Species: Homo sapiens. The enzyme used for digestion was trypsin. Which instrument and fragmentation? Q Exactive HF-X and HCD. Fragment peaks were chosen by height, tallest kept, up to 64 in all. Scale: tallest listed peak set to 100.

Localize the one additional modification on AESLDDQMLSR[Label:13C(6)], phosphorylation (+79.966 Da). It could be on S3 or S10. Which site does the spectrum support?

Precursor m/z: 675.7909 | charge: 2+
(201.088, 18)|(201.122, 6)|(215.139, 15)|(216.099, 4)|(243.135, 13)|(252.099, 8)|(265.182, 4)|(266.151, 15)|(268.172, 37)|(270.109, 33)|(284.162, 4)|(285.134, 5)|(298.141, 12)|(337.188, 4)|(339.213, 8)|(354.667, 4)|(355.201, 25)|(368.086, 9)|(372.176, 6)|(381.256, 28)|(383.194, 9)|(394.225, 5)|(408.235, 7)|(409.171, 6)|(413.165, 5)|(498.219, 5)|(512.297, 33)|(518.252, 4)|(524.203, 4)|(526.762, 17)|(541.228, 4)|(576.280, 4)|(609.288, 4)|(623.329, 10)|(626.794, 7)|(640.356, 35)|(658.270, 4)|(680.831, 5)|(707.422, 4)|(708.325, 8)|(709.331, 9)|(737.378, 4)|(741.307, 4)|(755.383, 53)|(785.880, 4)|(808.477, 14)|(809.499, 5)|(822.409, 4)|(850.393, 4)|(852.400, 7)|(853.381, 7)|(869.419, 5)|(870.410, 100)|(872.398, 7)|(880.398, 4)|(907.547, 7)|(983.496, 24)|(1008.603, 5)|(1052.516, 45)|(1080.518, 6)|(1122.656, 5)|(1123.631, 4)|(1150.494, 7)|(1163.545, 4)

Result: site S3, AES[Phospho]LDDQMLSR[Label:13C(6)]. It is S3, and not S10, that fits y(2) at 268.172, y(6) at 755.383 and y(7) at 870.410.

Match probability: 0.99
Fragment ions:
y(2): 268.172
y(3): 381.256
y(4): 512.297
y(5): 640.356
y(6): 755.383
y(7): 870.410
y(8): 983.496
y(9): 1150.494
b(2): 201.088
b(3): 368.086
y(5)-NH3: 623.329
y(6)-H2O: 737.378
y(7)-H2O: 852.400
y(7)-NH3: 853.381
y(9)-H3PO4: 1052.516
y(9)-H3PO4^2: 526.762
b(3)-H3PO4: 270.109
b(4)-H3PO4: 383.194
b(5)-H3PO4: 498.219
b(7)-H3PO4: 741.307
LS internal: 201.122